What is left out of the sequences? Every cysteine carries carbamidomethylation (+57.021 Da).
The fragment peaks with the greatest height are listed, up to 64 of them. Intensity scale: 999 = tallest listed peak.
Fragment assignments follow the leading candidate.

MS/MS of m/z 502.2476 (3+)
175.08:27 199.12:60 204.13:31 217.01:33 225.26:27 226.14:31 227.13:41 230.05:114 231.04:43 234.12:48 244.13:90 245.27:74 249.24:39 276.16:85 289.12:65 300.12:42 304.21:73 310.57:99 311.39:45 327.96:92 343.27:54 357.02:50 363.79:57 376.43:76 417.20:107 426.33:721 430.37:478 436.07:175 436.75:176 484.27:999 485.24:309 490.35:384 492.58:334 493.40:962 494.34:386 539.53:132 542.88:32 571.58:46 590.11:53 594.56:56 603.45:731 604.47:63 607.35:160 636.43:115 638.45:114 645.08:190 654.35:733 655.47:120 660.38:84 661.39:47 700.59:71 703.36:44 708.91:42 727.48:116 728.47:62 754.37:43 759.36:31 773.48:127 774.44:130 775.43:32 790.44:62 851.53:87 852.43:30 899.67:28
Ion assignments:
- y1, 175.08
- b2, 230.05
- y2, 276.16
- b6^2+, 327.96
- b7^2+, 376.43
- y7-H2O^2+, 417.20
- y7^2+, 426.33
- y9^2+, 539.53
- y5, 607.35
- b6-H2O, 636.43
- y11^2+, 638.45
- b6, 654.35
- b6 iso1, 655.47
- y6, 754.37
- y7, 851.53
- y7 iso1, 852.43
Interpretation: KTPTPEPFDSETR
Chance of being right: 0.99
Other contenders: n/a
Calculated mass: 1503.7205 Da; Error: +0.3 ppm; Backbone bonds with an ion: 7 of 12; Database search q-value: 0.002; Taxon: Homo sapiens; Specificity: one end was not made by the enzyme; Order not fixed by the main ion series: K1-T2, P3-T4, P5-E6, D9-E11

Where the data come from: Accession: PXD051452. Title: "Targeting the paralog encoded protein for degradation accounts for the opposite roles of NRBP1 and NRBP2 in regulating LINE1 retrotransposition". The sample material stems from Homo sapiens. Sample conditions: strain: MCF-7; material: cells; extract: immunoprecipitate, in-gel trypsin digest. Protease for the digest: trypsin. MS2 resolution: low (0.5 m/z tolerance).